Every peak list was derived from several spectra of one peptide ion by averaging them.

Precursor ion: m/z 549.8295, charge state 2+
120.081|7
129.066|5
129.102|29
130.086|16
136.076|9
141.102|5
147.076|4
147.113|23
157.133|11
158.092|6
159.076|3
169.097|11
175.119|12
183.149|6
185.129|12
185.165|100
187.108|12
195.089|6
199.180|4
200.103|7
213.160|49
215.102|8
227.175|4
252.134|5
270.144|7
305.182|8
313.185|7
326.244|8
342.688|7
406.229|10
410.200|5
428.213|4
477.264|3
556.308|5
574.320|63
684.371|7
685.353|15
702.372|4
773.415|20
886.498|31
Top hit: VILAQPATSAK (prob. 99%)
Chemical formula: C49H87N13O15
Explained intensity: 86%
Residues the ladder does not order: V1-I2, S9-A10
Interpreted peaks:
y1: 147.113
y3: 305.182
y4: 406.229
y5: 477.264
y6: 574.320
y7: 702.372
y8: 773.415
y9: 886.498
b2: 213.160
b3: 326.244
y1-H2O: 129.102
y1-NH3: 130.086
y6-H2O: 556.308
y7-H2O: 684.371
y7-NH3: 685.353
y7-H2O^2+: 342.688
a2: 185.165
int(PA-CO): 141.102
int(LA-CO): 157.133
int(SA): 159.076
int(PA): 169.097
int(LA): 185.129
int(IL-CO): 199.180
int(AQ): 200.103
int(IL): 227.175
int(PAT-H2O): 252.134
int(PAT): 270.144
int(LAQ): 313.185
int(PATSA): 428.213

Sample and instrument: This one is from Escherichia coli. Dissociation method: HCD.